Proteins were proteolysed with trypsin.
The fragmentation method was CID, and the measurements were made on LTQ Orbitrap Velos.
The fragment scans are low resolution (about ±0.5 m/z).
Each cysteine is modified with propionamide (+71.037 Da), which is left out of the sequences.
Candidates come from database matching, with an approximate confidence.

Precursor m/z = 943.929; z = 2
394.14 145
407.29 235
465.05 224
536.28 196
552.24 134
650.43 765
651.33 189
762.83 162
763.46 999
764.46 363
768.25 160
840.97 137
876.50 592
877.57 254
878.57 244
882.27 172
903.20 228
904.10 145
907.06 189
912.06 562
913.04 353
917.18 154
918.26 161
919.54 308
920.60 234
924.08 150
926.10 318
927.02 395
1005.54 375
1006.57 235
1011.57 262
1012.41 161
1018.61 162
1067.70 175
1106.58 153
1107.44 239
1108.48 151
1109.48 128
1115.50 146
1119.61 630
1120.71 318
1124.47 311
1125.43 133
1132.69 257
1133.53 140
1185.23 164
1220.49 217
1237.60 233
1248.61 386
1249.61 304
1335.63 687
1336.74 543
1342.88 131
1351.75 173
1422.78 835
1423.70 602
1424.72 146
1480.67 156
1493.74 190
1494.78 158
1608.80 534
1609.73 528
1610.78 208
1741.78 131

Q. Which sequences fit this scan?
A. MM(ox)DASSENEILNEFLK (0.85) or M(ox)MDASSENEILNEFLK (0.10)

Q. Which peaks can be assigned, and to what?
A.
- 407.29: y3
- 536.28: y4
- 650.43: y5
- 763.46: y6
- 876.50: y7
- 1005.54: y8
- 1119.61: y9
- 1248.61: y10
- 1335.63: y11
- 1422.78: y12
- 1493.74: y13
- 1608.80: y14
- 394.14: b3
- 465.05: b4
- 552.24: b5
- 768.25: b7
- 882.27: b8
- 1124.47: b10
- 1237.60: b11
- 1480.67: b13
- 1107.44: b10-NH3
- 1220.49: b11-NH3
- 651.33: y5+i
- 764.46: y6+i
- 877.57: y7+i
- 1006.57: y8+i
- 1108.48: b10-NH3+i
- 1120.71: y9+i
- 1125.43: b10+i
- 1249.61: y10+i
- 1336.74: y11+i
- 1423.70: y12+i
- 1494.78: y13+i
- 1609.73: y14+i